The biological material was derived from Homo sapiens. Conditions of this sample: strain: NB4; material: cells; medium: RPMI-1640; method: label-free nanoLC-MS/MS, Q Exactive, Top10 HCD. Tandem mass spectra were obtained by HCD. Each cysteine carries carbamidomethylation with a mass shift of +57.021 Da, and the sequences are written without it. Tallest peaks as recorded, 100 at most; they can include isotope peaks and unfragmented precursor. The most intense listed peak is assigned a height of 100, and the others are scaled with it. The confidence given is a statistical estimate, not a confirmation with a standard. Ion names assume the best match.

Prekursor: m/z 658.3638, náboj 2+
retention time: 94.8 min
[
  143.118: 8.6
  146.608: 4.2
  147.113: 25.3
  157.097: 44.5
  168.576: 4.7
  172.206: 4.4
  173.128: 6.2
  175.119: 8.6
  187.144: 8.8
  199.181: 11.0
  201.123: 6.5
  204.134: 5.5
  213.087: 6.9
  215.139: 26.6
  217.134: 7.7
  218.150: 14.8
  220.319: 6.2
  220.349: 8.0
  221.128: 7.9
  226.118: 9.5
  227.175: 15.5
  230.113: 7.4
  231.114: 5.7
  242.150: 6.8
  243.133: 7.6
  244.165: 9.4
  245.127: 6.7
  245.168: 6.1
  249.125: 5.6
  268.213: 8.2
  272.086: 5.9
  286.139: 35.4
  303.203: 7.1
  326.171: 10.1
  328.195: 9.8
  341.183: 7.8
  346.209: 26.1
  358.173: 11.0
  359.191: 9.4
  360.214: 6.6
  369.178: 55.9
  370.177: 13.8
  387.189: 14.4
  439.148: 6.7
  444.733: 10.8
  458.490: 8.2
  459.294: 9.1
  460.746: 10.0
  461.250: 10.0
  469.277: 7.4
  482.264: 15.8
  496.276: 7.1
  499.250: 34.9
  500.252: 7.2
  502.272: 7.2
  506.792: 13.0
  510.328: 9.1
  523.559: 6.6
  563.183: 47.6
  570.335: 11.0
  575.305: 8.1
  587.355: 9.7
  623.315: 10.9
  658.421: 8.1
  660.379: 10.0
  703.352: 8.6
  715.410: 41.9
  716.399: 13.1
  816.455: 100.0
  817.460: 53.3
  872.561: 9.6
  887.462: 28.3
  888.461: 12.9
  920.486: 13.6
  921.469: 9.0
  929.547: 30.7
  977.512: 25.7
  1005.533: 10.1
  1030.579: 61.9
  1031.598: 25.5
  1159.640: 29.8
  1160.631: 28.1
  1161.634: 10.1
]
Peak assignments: y1 147.113, y2 218.150, y3 346.209, y4 459.294, y5 587.355, y6 715.410, y7 816.455, y8 929.547, y9 1030.579, y10 1159.640, b1 157.097, b2 286.139, b3 387.189, y2-NH3 201.123, y5-NH3 570.335, y9-H2O++ 506.792, b3-H2O 369.178, b4-H2O 482.264, a3 359.191, TL-CO internal 187.144, TL internal 215.139, TQ internal 230.113, QL internal 242.150, TQQ internal 358.173, y7 isotope 817.460
Candidate: (+43.01)-IETLTQQLQAK, probability 0.99
Modified residues: carbamylation on the N-terminus; Calculated mass: 1314.7143 Da; Intensity explained: 52%; Source protein: Prefoldin subunit 2 (PFDN2, Q9UHV9); Position in protein: 101-111; Order not shown by the fragments: none